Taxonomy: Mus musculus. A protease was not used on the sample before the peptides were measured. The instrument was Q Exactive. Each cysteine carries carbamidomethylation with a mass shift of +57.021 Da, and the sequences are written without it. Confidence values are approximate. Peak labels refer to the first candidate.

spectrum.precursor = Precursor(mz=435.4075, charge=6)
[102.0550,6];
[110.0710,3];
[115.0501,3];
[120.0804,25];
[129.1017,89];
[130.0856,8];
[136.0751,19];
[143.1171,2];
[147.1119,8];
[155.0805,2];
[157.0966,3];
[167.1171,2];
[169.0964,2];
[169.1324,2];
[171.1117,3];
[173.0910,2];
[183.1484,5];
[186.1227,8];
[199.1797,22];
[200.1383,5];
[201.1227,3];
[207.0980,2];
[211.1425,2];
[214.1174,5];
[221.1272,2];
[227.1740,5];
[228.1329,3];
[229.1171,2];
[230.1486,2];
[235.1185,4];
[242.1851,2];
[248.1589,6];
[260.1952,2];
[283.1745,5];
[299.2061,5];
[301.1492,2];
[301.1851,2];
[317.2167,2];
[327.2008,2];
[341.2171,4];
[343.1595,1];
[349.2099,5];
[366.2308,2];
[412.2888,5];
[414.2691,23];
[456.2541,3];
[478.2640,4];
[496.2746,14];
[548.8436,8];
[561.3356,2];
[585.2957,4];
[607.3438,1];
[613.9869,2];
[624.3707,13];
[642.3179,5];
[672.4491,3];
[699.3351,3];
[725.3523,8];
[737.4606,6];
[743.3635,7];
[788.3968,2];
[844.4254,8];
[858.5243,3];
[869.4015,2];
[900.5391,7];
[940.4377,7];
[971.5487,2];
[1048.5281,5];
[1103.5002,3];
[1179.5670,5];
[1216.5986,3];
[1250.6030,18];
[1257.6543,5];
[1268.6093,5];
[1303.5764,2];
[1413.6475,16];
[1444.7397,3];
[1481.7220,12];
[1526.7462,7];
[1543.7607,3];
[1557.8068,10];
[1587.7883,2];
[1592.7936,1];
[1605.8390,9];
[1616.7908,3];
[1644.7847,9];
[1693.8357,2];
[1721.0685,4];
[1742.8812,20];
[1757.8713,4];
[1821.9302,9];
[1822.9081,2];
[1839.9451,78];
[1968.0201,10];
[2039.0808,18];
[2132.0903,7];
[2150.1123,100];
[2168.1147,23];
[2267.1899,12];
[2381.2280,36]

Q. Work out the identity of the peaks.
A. 102.0550 [imm. E] | 110.0710 [imm. H] | 115.0501 [int. GG] | 120.0804 [imm. F] | 129.1017 [y1-H2O] | 130.0856 [y1-NH3] | 136.0751 [imm. Y] | 143.1171 [int. IG-CO] | 147.1119 [y1] | 157.0966 [int. GV] | 171.1117 [int. IG] | 199.1797 [a2] | 200.1383 [int. AK] | 201.1227 [int. VE-CO] | 214.1174 [int. GGV] | 227.1740 [b2] | 228.1329 [int. IGG] | 229.1171 [int. VE] | 230.1486 [y2-H2O] | 235.1185 [int. PH] | 242.1851 [int. LK] | 248.1589 [y2] | 327.2008 [int. IGGV] | 341.2171 [b4] | 343.1595 [int. GGVE] | 349.2099 [y3] | 478.2640 [y4-H2O] | 496.2746 [y4] | 607.3438 [y5-NH3] | 613.9869 [y15^3] | 624.3707 [y5] | 737.4606 [y6] | 971.5487 [y8] | 1605.8390 [y13] | 1742.8812 [y14] | 1821.9302 [y15-H2O] | 1822.9081 [y15-NH3] | 1839.9451 [y15] | 1968.0201 [y16] | 2039.0808 [y17] | 2150.1123 [y18-H2O] | 2168.1147 [y18] | 2267.1899 [y19] | 2381.2280 [y21]

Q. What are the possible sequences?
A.
- IIGGVEAKPHSRPYMAYLKFTTK [0.99]

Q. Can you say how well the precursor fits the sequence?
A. Error -1.1 ppm vs. calculated m/z 435.4080.